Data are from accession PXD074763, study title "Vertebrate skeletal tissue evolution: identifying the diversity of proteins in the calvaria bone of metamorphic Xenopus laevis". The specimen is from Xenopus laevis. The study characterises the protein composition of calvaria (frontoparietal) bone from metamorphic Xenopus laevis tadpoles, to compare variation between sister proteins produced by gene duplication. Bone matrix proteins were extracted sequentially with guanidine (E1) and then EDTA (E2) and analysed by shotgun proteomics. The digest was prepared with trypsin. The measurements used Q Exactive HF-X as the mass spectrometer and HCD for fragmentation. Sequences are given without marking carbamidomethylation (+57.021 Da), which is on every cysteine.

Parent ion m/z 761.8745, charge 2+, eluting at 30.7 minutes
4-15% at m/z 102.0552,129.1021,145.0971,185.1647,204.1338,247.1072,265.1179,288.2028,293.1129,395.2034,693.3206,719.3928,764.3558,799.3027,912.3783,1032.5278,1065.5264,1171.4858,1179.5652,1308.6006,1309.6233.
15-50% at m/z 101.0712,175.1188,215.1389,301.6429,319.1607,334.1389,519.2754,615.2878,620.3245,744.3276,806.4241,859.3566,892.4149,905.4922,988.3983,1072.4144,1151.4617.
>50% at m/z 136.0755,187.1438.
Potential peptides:
- TLENCVSVTSIDGK, 0.99
Mods: only the fixed ones
Precursor mass error: -0.0 ppm
Matched intensity: 39%
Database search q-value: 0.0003
Precursor neutral mass: 1521.734 Da
Peak annotations:
| m/z | ion |
|---|---|
| 102.0552 | Imm-E |
| 129.1021 | y(1)-H2O |
| 187.1438 | a(2) |
| 204.1338 | y(2) |
| 215.1389 | b(2) |
| 319.1607 | y(3) |
| 395.2034 | y(8)-NH3²⁺ |
| 519.2754 | y(5) |
| 620.3245 | y(6) |
| 719.3928 | y(7) |
| 806.4241 | y(8) |
| 905.4922 | y(9) |
| 1065.5264 | y(10) |
| 1179.5652 | y(11) |
| 1308.6006 | y(12) |